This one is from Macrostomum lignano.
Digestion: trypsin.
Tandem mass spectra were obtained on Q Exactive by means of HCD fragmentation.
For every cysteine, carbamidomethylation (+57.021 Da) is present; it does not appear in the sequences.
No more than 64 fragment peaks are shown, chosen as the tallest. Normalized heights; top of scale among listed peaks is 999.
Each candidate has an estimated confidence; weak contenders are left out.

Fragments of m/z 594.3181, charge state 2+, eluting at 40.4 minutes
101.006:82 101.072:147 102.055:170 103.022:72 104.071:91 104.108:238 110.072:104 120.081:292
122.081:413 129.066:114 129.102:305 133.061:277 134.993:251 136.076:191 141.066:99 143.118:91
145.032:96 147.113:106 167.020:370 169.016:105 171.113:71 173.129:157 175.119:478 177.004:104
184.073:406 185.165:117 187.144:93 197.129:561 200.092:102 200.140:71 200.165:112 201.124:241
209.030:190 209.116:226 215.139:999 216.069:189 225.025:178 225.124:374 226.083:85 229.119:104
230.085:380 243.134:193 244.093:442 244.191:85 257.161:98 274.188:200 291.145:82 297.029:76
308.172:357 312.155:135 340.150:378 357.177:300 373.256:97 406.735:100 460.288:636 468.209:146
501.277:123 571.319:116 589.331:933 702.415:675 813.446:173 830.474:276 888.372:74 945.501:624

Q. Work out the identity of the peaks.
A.
175.119 → y_1
274.188 → y_2
373.256 → y_3
460.288 → y_4
589.331 → y_5
702.415 → y_6
830.474 → y_7
945.501 → y_8
243.134 → b_2
257.161 → y_2-NH3
571.319 → y_5-H2O
813.446 → y_7-NH3
406.735 → y_7-H2O(2+)
225.124 → b_2-H2O
340.150 → b_3-H2O
468.209 → b_4-H2O
102.055 → a_1
215.139 → a_2
201.124 → int. LD-CO
229.119 → int. LD
244.093 → int. DQ
357.177 → int. LDQ
101.072 → immonium Q

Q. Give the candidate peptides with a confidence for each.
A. ELDQLESVVR
Posterior probability: 99%
Also possible: none

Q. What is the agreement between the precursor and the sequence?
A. m/z (calc) = 594.3170; error = +1.9 ppm.

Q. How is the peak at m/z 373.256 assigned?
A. m/z 373.256 is labelled y_3, which refers to the last 3 residues (VVR), charge 1+.